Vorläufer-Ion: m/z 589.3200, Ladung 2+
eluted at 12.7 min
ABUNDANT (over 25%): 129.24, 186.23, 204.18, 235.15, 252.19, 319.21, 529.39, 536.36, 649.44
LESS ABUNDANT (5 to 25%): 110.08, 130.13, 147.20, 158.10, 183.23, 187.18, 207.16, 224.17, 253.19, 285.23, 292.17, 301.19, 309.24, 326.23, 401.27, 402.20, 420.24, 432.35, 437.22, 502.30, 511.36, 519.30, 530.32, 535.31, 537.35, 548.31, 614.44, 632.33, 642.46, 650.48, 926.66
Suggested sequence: NHGQVIPIDGK
Confidence: 99%
Precursor error: +0.3 ppm
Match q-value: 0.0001
Taxon: Apis mellifera
Measured neutral mass: 1176.625 Da
Residues the ladder does not order: N1-H2
Fragment assignments: {"imm H": 110.08, "y1-H2O": 129.24, "y1": 147.20, "y2-H2O": 186.23, "y2": 204.18, "a2": 224.17, "b2-NH3": 235.15, "b2": 252.19, "b3-NH3": 292.17, "y3-H2O": 301.19, "b3": 309.24, "y3": 319.21, "b4-NH3": 420.24, "y4": 432.35, "b4": 437.22, "y5-H2O": 511.36, "b5-NH3": 519.30, "y5": 529.39, "y5+i": 530.32, "b5": 536.36, "b5+i": 537.35, "b6-NH3": 632.33, "y6": 642.46, "b6": 649.44, "b6+i": 650.48, "y9": 926.66}

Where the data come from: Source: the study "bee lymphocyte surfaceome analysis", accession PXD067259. Taxonomy: Apis mellifera. Experimental condition: material: hemocytes; extract: cell-surface tryptic shaving peptides. Cleaved with trypsin. The peptide ions were fragmented by HCD; the mass spectrometer was Orbitrap Exploris 240. Fragments were measured at unit resolution, so match them within 0.5 m/z.